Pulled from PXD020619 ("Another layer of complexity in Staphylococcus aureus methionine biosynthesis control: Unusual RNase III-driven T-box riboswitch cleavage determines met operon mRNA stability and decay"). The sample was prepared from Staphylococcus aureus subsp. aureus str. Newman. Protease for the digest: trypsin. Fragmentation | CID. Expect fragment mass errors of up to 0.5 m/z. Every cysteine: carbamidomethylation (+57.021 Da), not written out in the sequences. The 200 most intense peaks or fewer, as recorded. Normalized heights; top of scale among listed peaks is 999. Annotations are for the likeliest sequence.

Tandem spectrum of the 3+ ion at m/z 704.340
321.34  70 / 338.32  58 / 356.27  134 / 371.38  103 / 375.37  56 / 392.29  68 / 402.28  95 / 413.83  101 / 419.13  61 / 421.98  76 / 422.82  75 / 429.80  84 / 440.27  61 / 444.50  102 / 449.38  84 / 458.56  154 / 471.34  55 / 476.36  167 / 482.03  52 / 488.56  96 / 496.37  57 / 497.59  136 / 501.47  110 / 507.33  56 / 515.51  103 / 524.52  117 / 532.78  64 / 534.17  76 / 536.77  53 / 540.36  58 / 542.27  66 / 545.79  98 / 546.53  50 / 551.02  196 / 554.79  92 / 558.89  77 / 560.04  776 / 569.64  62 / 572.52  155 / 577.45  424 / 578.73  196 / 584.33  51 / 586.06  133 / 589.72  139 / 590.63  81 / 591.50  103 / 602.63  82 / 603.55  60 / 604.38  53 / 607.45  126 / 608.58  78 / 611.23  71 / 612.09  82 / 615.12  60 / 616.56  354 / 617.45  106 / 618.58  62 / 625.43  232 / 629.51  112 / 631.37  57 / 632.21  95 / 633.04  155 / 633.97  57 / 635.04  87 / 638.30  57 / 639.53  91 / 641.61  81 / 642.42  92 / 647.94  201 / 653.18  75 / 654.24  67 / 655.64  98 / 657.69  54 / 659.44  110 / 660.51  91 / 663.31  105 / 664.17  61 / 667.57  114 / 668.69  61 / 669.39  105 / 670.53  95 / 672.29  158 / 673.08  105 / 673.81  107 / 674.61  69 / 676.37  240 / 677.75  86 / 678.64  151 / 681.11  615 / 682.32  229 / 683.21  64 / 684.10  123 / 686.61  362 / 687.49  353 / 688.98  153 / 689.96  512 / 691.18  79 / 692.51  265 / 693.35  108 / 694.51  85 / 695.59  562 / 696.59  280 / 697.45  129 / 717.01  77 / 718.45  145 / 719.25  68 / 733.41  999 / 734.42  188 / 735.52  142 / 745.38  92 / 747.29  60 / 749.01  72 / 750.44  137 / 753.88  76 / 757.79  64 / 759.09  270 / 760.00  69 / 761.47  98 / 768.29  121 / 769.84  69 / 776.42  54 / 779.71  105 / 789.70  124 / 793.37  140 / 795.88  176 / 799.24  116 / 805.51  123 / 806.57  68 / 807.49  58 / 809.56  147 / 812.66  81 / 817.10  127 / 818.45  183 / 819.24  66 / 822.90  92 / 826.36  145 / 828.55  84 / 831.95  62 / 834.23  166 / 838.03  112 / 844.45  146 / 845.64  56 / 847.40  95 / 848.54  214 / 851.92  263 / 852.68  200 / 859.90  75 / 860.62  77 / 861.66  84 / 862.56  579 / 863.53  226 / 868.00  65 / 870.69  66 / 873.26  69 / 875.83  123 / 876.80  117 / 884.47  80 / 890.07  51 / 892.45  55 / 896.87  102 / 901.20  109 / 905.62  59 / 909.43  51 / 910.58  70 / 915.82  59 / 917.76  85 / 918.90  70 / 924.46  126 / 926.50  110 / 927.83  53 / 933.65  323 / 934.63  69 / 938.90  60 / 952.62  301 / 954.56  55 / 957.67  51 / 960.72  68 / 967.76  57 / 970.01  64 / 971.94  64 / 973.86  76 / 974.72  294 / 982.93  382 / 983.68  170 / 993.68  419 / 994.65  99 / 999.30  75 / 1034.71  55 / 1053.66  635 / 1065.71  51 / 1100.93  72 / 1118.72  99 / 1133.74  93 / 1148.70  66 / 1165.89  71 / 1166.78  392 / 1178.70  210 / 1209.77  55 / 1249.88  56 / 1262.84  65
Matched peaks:
a3	371.38
y4	476.36
y9 2+	497.59
b10 2+	560.04
y5	577.45
b11-H2O 2+ or y12-H2O 2+	616.56
y12 2+ or b11 2+	625.43
b5-H2O	629.51
y6-NH3	659.44
b12-H2O 2+	681.11
b12 2+	689.96
b13 2+	718.45
y7	733.41
y7 isotope	734.42
b6	761.47
b14 2+	768.29
y8 or b7	862.56
b8 or b17 2+	933.65
b18 2+	982.93
y9	993.68
y9 isotope	994.65
b10	1118.72
y11	1178.70
Peptide call: ERIFTNTANAMEGVTDDVK
Estimated probability: 0.99
Other possibilities: n/a
PTMs: none | Chemical formula: C88H143N25O33S | Monoisotopic mass: 2110.0001 Da | Bond coverage: 8 of 18 | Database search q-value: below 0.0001 | Precursor neutral mass: 2109.998 Da